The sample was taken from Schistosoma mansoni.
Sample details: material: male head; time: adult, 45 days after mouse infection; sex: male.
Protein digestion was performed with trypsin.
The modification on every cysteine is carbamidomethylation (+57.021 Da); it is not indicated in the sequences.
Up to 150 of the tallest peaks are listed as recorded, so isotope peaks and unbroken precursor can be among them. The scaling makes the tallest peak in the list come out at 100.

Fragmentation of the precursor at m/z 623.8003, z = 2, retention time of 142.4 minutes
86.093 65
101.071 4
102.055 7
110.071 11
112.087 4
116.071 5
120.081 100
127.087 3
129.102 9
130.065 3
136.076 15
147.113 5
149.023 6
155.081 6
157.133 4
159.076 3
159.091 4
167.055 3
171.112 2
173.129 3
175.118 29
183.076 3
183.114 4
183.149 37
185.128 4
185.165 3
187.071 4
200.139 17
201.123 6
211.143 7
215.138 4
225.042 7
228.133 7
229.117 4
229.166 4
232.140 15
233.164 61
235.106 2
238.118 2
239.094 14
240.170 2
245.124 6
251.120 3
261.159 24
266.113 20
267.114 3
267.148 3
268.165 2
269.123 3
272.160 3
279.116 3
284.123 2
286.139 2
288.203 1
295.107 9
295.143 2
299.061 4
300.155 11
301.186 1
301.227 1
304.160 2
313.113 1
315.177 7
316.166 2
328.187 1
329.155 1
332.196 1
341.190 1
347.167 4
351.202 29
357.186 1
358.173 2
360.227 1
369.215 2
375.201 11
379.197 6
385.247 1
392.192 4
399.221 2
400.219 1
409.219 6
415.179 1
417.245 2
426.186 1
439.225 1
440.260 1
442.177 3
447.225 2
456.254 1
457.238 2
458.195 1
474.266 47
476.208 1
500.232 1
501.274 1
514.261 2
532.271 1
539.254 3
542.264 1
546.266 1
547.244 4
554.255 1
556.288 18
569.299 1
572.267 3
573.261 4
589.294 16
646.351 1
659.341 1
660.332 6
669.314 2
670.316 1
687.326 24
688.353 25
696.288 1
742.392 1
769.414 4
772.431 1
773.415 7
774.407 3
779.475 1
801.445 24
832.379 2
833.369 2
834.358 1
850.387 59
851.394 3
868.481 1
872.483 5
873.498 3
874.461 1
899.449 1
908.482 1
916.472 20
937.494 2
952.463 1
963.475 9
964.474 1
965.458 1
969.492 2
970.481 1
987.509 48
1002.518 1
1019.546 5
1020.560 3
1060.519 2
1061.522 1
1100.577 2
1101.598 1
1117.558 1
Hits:
1. EGPIYMFFSR - 0.99
Formula: C59H83N13O15S
Error: +0.7 ppm
Cleavages seen: 8 of 9
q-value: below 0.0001
Protein: RGS domain-containing protein (G4LX25)
Residues: 262-271
Taxon: Schistosoma mansoni
Measured neutral mass: 1245.586 Da
Labelled peaks: 120.081 = imm(F); 850.387 = y6; 175.118 = y1; 687.326 = y5; 266.113 = b3-H2O; 556.288 = y4; 136.076 = imm(Y); 963.475 = y7; 102.055 = a1; 409.219 = y3; 245.124 = y2-NH3; 379.197 = b4-H2O; 392.192 = y3-NH3; 187.071 = b2; 112.087 = imm(R-NH3); 267.114 = b3-H2O isotope; 159.076 = a2; 442.177 = YMF internal; 539.254 = y4-NH3; 851.394 = y6 isotope; 833.369 = y6-NH3; 284.123 = b3; 669.314 = y5-H2O; 268.165 = GPI internal; 832.379 = y6-H2O; 1060.519 = y8; 426.186 = MFF internal; 964.474 = y7 isotope; 1061.522 = y8 isotope; 670.316 = y5-H2O isotope; 542.264 = b5-H2O; 1117.558 = y9
Another precursor seems to contribute: FLADLVDGLER (2+, m/z 624.34): 261.159 = b2; 304.160 = y2; 332.196 = b3; 417.245 = y3; 447.225 = b4; 474.266 = y4; 589.294 = y5; 774.407 = b7; 801.445 = y7; 916.472 = y8; 987.509 = y9